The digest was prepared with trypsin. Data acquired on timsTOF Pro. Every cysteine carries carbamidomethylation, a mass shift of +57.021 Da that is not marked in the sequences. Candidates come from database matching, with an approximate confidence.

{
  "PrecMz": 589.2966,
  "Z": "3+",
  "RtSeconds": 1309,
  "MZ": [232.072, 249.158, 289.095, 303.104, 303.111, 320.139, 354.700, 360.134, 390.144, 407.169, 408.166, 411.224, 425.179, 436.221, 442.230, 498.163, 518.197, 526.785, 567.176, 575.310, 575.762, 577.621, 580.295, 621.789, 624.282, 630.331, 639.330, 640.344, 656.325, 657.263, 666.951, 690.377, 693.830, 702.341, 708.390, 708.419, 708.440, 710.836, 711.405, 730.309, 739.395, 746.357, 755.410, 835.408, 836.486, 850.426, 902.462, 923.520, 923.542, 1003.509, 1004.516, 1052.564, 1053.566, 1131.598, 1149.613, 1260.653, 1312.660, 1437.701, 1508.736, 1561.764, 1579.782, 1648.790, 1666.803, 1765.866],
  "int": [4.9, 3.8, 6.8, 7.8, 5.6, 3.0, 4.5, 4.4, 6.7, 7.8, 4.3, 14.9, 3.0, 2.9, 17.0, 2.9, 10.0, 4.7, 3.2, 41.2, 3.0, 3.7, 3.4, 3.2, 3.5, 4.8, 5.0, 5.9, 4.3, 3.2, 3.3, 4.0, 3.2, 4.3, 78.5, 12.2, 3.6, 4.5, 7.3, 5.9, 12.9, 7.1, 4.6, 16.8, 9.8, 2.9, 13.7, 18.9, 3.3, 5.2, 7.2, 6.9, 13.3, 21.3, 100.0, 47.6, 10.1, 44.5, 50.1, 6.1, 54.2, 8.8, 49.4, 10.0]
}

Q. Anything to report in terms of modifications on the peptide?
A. No modification to report.

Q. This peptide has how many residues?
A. Length: 16 residues.

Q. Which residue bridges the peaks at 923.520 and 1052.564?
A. The gap equals 129.044 and corresponds to glutamate (E), which has a residue mass of 129.043.

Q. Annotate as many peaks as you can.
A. 411.224 is y3 +YTK, 708.390 is y6 +PSI, 354.700 is y6 2+, 836.486 is y7 +K, 923.520 is y8 +S, 1052.564 is y9 +E, 526.785 is y9 2+, 1149.613 is y10 +P, 575.310 is y10 2+, 639.330 is y11 2+ +Q, 1437.701 is y12 +C, 1508.736 is y13 +A, 1579.782 is y14 +A, 1666.803 is y15 +S, 621.789 is b12 2+, 690.377 is y6-H2O, 1131.598 is y10-H2O, 1260.653 is y11-NH3, 630.331 is y11-H2O 2+, 710.836 is y12-NH3 2+, 746.357 is y13-NH3 2+, 1561.764 is y14-H2O, 1648.790 is y15-H2O, 1765.866 is parent, 289.095 is int CQ, 303.111 is int AAC, 360.134 is int ACQ, 390.144 is int SAAC, 442.230 is int PESK

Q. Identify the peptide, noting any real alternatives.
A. VSAACQPESKPSIYTK
Estimated confidence: 0.99

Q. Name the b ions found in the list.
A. b12.